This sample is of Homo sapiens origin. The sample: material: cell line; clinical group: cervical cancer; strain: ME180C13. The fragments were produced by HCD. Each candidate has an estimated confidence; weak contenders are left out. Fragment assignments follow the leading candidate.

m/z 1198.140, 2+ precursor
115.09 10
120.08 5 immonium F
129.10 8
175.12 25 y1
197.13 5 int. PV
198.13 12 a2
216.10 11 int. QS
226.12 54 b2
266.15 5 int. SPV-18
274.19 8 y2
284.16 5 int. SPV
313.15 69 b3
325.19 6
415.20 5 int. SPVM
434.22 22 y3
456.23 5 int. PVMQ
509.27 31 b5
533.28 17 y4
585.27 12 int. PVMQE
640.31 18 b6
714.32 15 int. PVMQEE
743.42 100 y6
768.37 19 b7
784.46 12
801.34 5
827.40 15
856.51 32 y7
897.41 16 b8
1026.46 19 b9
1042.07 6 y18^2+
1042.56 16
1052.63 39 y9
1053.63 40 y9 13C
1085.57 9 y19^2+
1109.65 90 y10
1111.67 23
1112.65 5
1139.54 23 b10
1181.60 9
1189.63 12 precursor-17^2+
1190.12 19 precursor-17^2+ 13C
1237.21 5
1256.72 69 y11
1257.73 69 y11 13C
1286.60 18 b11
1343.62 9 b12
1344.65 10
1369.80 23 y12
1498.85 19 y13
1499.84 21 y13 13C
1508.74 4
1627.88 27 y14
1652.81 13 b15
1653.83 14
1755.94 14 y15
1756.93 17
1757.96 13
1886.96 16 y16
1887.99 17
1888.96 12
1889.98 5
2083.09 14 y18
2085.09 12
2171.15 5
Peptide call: PQSPVMQEEIFGPVLPIVC[Carbamidomethyl]VR
Match confidence: 0.99
Modified residues: carbamidomethylation on C19 | Molecular formula: C108H175N27O30S2 | Monoisotopic mass: 2394.2440 Da | Protein: Aldehyde dehydrogenase, dimeric NADP-preferring (ALDH3A1, P30838) | Residues: 326-346 | Residues the ladder does not order: P1-Q2, P4-V5, P13-V14, P16-I17